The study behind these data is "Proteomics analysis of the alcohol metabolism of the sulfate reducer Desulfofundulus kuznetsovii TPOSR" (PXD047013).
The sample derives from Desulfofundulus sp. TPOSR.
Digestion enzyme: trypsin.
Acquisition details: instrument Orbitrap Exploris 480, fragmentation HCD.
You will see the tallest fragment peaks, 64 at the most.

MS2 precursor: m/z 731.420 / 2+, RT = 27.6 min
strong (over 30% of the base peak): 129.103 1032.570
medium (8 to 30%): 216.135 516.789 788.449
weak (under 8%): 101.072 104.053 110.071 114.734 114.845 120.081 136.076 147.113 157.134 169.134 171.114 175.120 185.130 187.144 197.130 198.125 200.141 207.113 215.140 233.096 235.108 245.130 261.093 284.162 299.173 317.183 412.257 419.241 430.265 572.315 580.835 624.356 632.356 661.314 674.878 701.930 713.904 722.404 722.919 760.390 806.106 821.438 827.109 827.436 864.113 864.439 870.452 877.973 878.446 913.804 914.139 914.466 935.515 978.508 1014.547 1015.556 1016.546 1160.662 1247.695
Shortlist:
* LTSKPFGVNVMLR, 0.99
Modified residues: none; Elemental formula: C66H112N18O17S; Calculated monoisotopic mass: 1460.8174 Da; From protein: Probable nitronate monooxygenase (SAMN02745219_01236, A0A1M6EL38); Order not shown by the fragments: G7-V8, N9-V10, M11-L12
Assigned peaks:
104.053: imm M
120.081: imm F
175.120: y_1
187.144: a_2
197.130: b_2-H2O
198.125: SK-H2O internal
215.140: b_2
216.135: SK internal
245.130: PF internal
284.162: b_3-H2O
299.173: TSK-H2O internal
317.183: TSK internal
412.257: b_4-H2O
419.241: y_3
430.265: b_4
516.789: y_9^2+
572.315: y_10-NH3^2+
580.835: y_10^2+
624.356: y_11^2+
632.356: y_5
674.878: y_12^2+
722.404: parent-H2O^2+
788.449: y_7
935.515: y_8
1032.570: y_9
1160.662: y_10
1247.695: y_11